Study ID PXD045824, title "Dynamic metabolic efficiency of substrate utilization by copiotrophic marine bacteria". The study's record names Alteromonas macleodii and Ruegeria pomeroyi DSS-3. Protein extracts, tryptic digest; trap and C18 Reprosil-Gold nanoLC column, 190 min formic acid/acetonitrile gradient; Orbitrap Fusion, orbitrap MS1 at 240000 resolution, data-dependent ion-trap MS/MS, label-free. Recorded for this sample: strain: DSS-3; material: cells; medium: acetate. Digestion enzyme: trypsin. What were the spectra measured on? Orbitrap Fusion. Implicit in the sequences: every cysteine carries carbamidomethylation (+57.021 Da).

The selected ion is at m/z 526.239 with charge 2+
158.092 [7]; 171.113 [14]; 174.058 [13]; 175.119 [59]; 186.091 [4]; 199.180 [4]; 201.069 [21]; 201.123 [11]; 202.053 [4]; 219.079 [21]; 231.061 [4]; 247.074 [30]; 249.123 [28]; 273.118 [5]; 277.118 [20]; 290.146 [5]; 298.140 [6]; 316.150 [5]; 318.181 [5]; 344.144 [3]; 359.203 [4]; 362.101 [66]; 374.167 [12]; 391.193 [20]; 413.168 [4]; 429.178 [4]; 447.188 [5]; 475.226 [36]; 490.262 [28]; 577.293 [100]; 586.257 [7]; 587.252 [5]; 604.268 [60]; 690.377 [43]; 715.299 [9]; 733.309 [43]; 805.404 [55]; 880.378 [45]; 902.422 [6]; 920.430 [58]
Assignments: {"158.092": "y1-NH3", "175.119": "y1", "201.123": "LS internal", "219.079": "a2", "231.061": "DD internal", "247.074": "b2", "273.118": "y2-NH3", "290.146": "y2", "298.140": "DLS-H2O internal", "316.150": "DLS internal", "344.144": "DDL internal", "362.101": "b3", "374.167": "y3-NH3", "391.193": "y3", "490.262": "y4", "577.293": "y5", "690.377": "y6", "805.404": "y7", "902.422": "y8-H2O", "920.430": "y8"}
Call: MDDLSVTDR (confidence 99%)
Modified residues: none
Theoretical neutral mass: 1050.4652 Da
Matched intensity: 62%
Bonds covered: 8 of 8
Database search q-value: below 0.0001
Taxon: Ruegeria pomeroyi
Order not fixed by the main ion series: none